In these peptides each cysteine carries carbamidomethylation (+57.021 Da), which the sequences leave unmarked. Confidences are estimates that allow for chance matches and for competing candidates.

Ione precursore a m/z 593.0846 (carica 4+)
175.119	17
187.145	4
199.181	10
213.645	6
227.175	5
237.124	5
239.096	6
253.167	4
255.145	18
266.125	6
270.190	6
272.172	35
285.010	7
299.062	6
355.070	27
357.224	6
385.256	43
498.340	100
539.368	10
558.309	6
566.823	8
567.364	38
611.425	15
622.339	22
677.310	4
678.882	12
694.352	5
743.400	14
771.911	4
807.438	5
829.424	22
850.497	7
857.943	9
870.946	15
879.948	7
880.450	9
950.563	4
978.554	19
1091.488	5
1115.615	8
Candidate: LRSPLPWQHQLEGDTLIIPR
Estimated confidence: 0.99
Chemical formula: C108H173N31O29
Monoisotopic mass: 2368.3015 Da
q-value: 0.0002
Measured neutral mass: 2368.309 Da
Residues whose order the peaks leave open: L1-R2, P4-L5, P6-W7
Fragment ions: 175.119 = y1 | 199.181 = int LI-CO | 227.175 = int LI | 253.167 = b2-NH3 | 255.145 = y2-NH3 | 266.125 = int QH | 270.190 = b2 | 272.172 = y2 | 357.224 = b3 | 385.256 = y3 | 498.340 = y4 | 539.368 = a5 | 558.309 = b9++ | 567.364 = b5 | 611.425 = y5 | 622.339 = b10++ | 678.882 = b11++ | 743.400 = b12++ | 771.911 = b13++ | 829.424 = b14++ | 850.497 = b7 | 870.946 = b15-H2O++ | 879.948 = b15++ | 880.450 = b15++ isotope | 950.563 = a8 | 978.554 = b8 | 1115.615 = b9

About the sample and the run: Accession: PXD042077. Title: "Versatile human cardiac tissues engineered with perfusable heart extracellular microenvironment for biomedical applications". The sample was sourced from Sus scrofa domesticus. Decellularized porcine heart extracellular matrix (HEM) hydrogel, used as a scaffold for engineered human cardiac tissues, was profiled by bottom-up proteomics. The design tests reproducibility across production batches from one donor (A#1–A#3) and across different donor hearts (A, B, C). Sample details: material: decellularized heart extracellular matrix hydrogel. Peptides were generated by digestion with trypsin. Fragmentation: HCD; instrument: Q Exactive HF.